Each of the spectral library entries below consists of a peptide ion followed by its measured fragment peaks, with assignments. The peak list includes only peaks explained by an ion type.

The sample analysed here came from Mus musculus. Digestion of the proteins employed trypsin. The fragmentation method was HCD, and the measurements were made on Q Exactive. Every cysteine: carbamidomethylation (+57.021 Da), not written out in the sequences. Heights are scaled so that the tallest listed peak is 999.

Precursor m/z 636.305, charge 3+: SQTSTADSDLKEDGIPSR
161.092 108 int TS-CO
171.076 312 int TS-H2O
175.119 374 y1
189.088 190 int TS
199.071 252 b2-NH3
216.098 999 b2
242.186 117 int LK
288.119 121 int TAD
317.144 171 b3
342.176 192 y3-NH3
359.203 939 y3
451.239 113 y8^2+
529.308 783 y5
644.334 351 y6
752.370 107 y14^2+
773.377 658 y7
795.886 131 y15^2+
846.407 129 y16^2+
901.473 309 y8
1014.560 289 y9
1216.619 155 y11
1331.651 117 y12
Match confidence: 99%

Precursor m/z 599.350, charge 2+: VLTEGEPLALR
158.093 63 y1-NH3
175.119 347 y1
183.149 80 int PL-CO
185.165 999 a2
187.072 60 int EG
187.144 63 int LT-CO
197.128 81 int LT-H2O
203.102 289 int TE-CO
211.144 35 int PL
213.087 121 int TE-H2O
213.160 485 b2
215.139 69 int LT
231.097 264 int TE
288.118 117 int TEG
288.203 65 y2
296.196 66 b3-H2O
314.208 83 b3
359.240 65 y3
552.350 65 y5-NH3
569.377 968 y5
755.441 797 y7
884.483 350 y8
985.530 784 y9
1098.606 60 y10
Match confidence: 99%

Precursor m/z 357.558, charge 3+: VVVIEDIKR
171.149 999 a2
175.119 432 y1
185.165 668 int VI-CO
199.144 300 b2
213.160 175 int VI
215.139 149 int IE-CO
243.134 37 int IE
286.189 29 y2-NH3
303.215 59 y2
387.229 51 y6^2+
416.300 291 y3
531.326 298 y4
643.347 39 y5-NH3
660.368 744 y5
773.456 315 y6
Match confidence: 99%

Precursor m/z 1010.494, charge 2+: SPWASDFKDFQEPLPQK
157.097 296 a2
159.092 606 immonium W
183.149 22 int PL-CO
185.092 173 b2
198.124 102 int PQ-CO
211.143 20 int PL
226.118 672 int PQ
227.102 22 int EP
230.129 22 int WA-CO
244.129 78 int KD
256.144 86 int PW-CO
257.161 57 y2-H2O
258.124 32 int WA
258.146 97 y2-NH3
275.172 84 y2
284.139 112 int PW
353.159 62 b3-H2O
354.215 71 y3-H2O
371.171 237 b3
372.224 999 y3
442.209 113 b4
485.313 38 y4
582.362 190 y5
626.256 21 b6-H2O
644.269 52 b6
693.395 22 y6-H2O
986.525 49 y8
1101.557 63 y9
1229.658 25 y10
1376.720 45 y11
1578.779 55 y13
1649.809 61 y14
Match confidence: 99%